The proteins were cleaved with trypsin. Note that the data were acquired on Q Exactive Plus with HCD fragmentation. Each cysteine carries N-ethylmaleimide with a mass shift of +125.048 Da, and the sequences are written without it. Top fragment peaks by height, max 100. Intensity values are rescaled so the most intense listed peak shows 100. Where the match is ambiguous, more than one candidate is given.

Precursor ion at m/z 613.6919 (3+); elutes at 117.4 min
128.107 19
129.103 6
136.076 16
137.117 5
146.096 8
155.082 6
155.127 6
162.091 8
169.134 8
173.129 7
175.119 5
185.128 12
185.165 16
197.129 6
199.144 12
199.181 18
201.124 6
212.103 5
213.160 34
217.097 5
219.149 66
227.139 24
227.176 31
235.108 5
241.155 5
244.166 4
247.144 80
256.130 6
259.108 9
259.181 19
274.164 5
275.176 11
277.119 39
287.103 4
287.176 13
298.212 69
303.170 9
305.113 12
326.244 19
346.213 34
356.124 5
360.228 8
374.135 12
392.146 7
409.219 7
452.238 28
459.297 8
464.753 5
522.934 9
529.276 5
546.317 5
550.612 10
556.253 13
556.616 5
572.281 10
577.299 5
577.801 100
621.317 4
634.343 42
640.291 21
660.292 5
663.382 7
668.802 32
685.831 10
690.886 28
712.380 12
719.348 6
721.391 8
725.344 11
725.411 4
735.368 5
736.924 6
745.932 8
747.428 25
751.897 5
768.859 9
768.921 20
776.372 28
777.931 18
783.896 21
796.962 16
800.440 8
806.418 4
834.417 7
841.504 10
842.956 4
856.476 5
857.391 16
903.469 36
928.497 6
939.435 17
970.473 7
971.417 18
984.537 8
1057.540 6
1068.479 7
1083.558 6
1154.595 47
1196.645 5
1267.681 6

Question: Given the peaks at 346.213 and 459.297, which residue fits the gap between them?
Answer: Spacing 113.084 -> leucine or isoleucine (L/I), residue mass 113.084.

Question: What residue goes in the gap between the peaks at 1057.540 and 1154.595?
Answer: The gap comes to 97.055. The residue that fits is proline (P), residue mass 97.053.

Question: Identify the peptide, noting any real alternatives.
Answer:
* VFVIILPEGAHHLDLR(+10.01), probability 0.99

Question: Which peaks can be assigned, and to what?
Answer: 185.128: y1, 219.149: a2, 247.144: b2, 298.212: y2, 326.244: internal VII, 346.213: b3, 360.228: internal FVI, 459.297: b4, 464.753: y8²⁺, 529.276: y9²⁺, 577.801: y10²⁺, 634.343: y11²⁺, 663.382: y5, 690.886: y12²⁺, 747.428: y13²⁺, 796.962: y14²⁺, 800.440: y6, 928.497: y8, 1057.540: y9, 1154.595: y10, 1267.681: y11

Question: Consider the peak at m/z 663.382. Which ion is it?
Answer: The ion y5 accounts for m/z 663.382: the last 5 residues (HLDLR), charge 1+.